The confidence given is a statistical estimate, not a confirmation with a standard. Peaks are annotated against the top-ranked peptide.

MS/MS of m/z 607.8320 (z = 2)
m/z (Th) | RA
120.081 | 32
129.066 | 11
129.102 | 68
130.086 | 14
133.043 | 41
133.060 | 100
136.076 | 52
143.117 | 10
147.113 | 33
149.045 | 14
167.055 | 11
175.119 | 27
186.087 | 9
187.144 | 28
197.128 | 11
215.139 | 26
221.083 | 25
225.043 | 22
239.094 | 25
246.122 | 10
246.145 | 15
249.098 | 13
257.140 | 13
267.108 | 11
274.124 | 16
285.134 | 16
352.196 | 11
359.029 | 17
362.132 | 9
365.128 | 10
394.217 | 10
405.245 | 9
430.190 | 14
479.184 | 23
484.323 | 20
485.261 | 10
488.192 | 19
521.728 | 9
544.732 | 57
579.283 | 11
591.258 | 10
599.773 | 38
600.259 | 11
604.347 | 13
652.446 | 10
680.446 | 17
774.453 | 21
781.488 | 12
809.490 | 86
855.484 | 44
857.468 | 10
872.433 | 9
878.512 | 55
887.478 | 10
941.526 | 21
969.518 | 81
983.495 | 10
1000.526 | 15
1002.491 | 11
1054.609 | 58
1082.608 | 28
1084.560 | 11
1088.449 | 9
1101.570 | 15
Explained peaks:
- y1, 133.060
- y2, 246.145
- y8, 1000.526
- y9, 1101.570
- b2, 215.139
- b4, 484.323
- b6, 680.446
- b7, 809.490
- b7 2+, 405.245
- b8, 969.518
- b8 2+, 485.261
- b9, 1082.608
- y8-NH3, 983.495
- y9-NH3, 1084.560
- b2-H2O, 197.128
- a2, 187.144
- a6, 652.446
- a7, 781.488
- a8, 941.526
- a9, 1054.609
- imm(C(cam)), 133.043
Peptide candidates:
1. ITIRPVEC[+57.0215]LN (very strong, 99%)
Mods: carbamidomethylation on C8
Chemical formula: C52H91N15O16S
Calculated mass: 1213.6489 Da
Mass error: +0.5 ppm
Bonds covered: 7 of 9
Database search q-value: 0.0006
Protein: Angiopoietin-like 3 (angptl3, A0A8C4IPL5)
Position in protein: 462-471
Order not shown by the fragments: I3-R4, P5-V6

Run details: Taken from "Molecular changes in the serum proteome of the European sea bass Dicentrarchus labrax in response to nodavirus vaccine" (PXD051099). Sampled organism(s): Dicentrarchus labrax. Recorded for this sample: material: blood serum. Enzyme: trypsin. The data come from Orbitrap Exploris 480.